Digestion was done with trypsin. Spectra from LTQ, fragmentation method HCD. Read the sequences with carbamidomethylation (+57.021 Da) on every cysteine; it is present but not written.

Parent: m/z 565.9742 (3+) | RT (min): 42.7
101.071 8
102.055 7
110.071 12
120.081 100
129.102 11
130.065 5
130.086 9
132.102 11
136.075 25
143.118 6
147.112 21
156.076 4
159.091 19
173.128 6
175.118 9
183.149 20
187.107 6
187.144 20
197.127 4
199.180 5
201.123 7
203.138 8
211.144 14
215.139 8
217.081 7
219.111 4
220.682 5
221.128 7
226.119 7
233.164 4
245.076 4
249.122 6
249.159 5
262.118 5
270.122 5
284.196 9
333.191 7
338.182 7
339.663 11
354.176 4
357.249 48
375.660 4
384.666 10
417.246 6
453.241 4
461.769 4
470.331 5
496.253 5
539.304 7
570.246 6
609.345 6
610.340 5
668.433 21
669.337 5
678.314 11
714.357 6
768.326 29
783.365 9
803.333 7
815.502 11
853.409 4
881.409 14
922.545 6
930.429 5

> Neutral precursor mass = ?
It is 1694.901 Da, since (m/z − 1.00728) × 3 gives that value.

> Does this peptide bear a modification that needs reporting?
No.

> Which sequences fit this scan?
LGHGNSSDLFTPLPIK
Confidence in the match: very strong
Other candidates: nothing close

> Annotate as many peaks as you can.
120.081 F immonium, 357.249 y3, 768.326 b8, 668.433 y6, 147.112 y1, 183.149 int PL-CO, 881.409 b9, 211.144 int PL, 110.071 H immonium, 129.102 y1-H2O, 815.502 y7, 384.666 b8 2+, 284.196 y5 2+, 130.086 y1-NH3, 221.128 int FT-CO, 609.345 y11 2+, 143.118 a2, 249.122 int FT, 470.331 y4, 853.409 a9, 375.660 b8-H2O 2+